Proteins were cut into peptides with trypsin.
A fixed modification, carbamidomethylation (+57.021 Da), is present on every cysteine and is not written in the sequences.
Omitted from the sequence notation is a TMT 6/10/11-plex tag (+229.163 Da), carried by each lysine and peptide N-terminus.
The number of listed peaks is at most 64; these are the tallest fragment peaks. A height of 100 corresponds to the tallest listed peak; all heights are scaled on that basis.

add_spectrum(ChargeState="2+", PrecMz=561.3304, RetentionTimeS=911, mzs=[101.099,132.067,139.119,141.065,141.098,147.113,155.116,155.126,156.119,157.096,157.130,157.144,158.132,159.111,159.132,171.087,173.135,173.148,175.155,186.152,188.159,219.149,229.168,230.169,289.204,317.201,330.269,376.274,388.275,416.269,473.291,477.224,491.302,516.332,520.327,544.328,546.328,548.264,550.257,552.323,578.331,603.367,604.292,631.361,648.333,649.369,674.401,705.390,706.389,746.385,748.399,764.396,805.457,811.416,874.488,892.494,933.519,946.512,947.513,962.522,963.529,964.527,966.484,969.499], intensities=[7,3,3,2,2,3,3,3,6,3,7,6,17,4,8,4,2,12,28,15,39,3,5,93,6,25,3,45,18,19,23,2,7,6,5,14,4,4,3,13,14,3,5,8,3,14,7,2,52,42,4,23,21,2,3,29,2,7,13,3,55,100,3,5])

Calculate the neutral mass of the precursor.
The m/z less the proton mass (1.00728), all multiplied by 2, is 1120.646 Da.

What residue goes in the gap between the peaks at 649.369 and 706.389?
Difference 57.020, in line with glycine (G) (residue mass 57.021).

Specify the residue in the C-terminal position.
K, that is, lysine.

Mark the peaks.
y(1) +K	376.27
y(2) +D	491.30
y(3) +S	578.33
y(4) +A	649.37
y(5) +G	706.39
y(6) +V	805.46
b(1) +S	317.20
b(2) +V	416.27
b(3) +G	473.29
b(4) +A	544.33
b(5) +S	631.36
b(6) +D	746.39
a(1)	289.20
a(2)	388.28
a(4)	516.33
a(5)	603.37
precursor-H2O++	552.32
tag ion	230.17

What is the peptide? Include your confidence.
SVGASDK
Confidence: 99%

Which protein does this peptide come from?
Glutaredoxin-dependent peroxiredoxin (HaLaN_01255, A0A699YFH4, Haematococcus lacustris), residues 112 to 118.

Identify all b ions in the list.
b1, b2, b3, b4, b5 and b6.